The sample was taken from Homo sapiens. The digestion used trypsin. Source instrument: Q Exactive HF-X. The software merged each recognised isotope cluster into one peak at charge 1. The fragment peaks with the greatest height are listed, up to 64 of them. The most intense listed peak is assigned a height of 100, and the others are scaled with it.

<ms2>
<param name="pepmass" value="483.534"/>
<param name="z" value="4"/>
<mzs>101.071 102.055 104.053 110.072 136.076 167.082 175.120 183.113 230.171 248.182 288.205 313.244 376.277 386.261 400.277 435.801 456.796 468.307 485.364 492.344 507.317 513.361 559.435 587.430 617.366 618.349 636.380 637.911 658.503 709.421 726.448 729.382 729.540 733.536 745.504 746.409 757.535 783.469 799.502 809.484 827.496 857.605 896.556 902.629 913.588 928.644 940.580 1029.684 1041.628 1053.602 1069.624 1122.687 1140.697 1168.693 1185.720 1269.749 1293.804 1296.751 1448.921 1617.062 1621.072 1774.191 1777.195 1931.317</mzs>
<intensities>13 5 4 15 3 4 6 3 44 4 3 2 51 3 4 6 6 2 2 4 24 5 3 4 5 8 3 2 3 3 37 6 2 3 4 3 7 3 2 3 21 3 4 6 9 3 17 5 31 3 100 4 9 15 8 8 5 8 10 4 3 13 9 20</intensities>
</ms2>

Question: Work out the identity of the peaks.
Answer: 101.071: imm Q; 102.055: imm E; 104.053: imm M; 230.171: cleaved tag; 376.277: y1; 507.317: y2; 617.366: y3-H2O; 618.349: y3-NH3; 709.421: b4-NH3; 726.448: b4; 746.409: y4-NH3; 799.502: a5; 809.484: b5-H2O; 827.496: b5; 940.580: b6; 1041.628: a7; 1069.624: b7; 1140.697: a8; 1168.693: b8; 1296.751: b9

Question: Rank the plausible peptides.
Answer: RK(+229.16)PDTIEVQQMK(+229.16) (confidence 0.99)

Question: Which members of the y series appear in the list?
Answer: y1 and y2.

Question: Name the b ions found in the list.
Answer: b4, b5, b6, b7, b8 and b9.

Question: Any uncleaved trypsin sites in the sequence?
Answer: 1 missed, following R1.

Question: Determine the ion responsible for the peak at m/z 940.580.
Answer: The peak at m/z 940.580 belongs to b6, i.e. the first 6 residues (RKPDTI), charge 1+.